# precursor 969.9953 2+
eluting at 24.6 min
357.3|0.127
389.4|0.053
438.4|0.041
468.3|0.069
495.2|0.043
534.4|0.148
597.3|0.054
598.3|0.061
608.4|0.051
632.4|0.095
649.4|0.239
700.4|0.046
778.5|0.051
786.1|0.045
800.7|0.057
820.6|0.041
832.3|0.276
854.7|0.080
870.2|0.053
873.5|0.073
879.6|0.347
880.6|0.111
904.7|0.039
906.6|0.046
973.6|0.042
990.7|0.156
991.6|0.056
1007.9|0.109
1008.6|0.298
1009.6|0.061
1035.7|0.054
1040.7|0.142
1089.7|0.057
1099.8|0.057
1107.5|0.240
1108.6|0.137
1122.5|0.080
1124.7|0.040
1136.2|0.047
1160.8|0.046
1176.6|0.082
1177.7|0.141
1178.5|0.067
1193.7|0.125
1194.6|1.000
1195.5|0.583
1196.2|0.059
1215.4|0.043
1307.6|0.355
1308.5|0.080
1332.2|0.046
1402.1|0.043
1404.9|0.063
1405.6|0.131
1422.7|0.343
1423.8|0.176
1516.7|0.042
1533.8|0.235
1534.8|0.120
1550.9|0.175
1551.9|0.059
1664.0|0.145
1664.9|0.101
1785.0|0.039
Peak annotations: 534.4 -> y4, 649.4 -> y5 +D, 778.5 -> y6 +E, 879.6 -> y7 +T, 1008.6 -> y8 +E, 1107.5 -> y9 +V, 1194.6 -> y10 +S, 1307.6 -> y11 +I, 1422.7 -> y12 +D, 1550.9 -> y13 +Q, 1664.0 -> y14 +I, 389.4 -> b3 +FQI, 632.4 -> b5 +QD, 832.3 -> b7 +IS, 1405.6 -> b12, 1785.0 -> b15 +NK[Label:13C(6)15N(2)]E, 1089.7 -> y9-H2O, 1176.6 -> y10-H2O, 1177.7 -> y10-NH3, 1404.9 -> y12-H2O, 1533.8 -> y13-NH3, 880.6 -> y7 M+1, 1009.6 -> y8 M+1, 1108.6 -> y9 M+1, 1178.5 -> y10-NH3 M+1, 1195.5 -> y10 M+1, 1308.5 -> y11 M+1, 1423.8 -> y12 M+1, 1534.8 -> y13-NH3 M+1, 1551.9 -> y13 M+1, 1664.9 -> y14 M+1
Proposed peptides:
- FQIQDISVETEDNK[Label:13C(6)15N(2)]EK[Label:13C(6)15N(2)]	99%
Precursor mass error: +10.7 ppm | Explained intensity: 74% | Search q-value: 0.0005 | Neutral mass: 1937.976 Da

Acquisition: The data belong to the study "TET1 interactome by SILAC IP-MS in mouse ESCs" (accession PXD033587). The sample was prepared from Mus musculus. Experimental condition: material: embryonic stem cells; silac mix: empty vector IP (light) vs Tet1 FLAG IP (heavy). The enzyme used for digestion was trypsin. Run on LTQ Orbitrap Velos, fragmented with CID. Fragment m/z values are accurate only to about 0.5.